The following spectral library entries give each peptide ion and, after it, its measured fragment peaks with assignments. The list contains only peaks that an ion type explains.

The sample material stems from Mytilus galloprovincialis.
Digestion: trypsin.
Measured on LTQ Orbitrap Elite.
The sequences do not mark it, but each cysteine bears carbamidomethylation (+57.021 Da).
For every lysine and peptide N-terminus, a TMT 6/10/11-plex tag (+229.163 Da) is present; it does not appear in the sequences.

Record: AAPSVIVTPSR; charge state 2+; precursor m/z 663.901
112.087 4 imm(R-NH3)
175.119 31 y1
230.170 70 whole tag
245.125 5 y2-NH3
256.129 3 internal-APS
266.149 12 internal-PSV-H2O
273.212 35 a1
284.161 13 internal-PSV
301.207 61 b1
341.194 3 y3-H2O
342.177 32 y3-NH3
344.250 22 a2
355.198 5 internal-APSV
359.204 20 y3
372.244 46 b2
397.244 13 internal-PSVI
443.226 6 y4-NH3
460.251 6 y4
496.312 8 internal-PSVIV
528.334 3 a4
538.318 6 b4-H2O
556.329 27 b4
559.319 9 y5
597.358 3 internal-PSVIVT
627.404 18 a5
637.386 5 b5-H2O
655.398 84 b5
672.404 15 y6
740.487 5 a6
768.482 58 b6
771.470 5 y7
858.505 19 y8
867.551 25 b7
937.543 8 y9-H2O
950.583 5 b8-H2O
955.557 100 y9
968.601 16 b8
1026.594 58 y10
1326.788 18 precursor
Reliability: 99%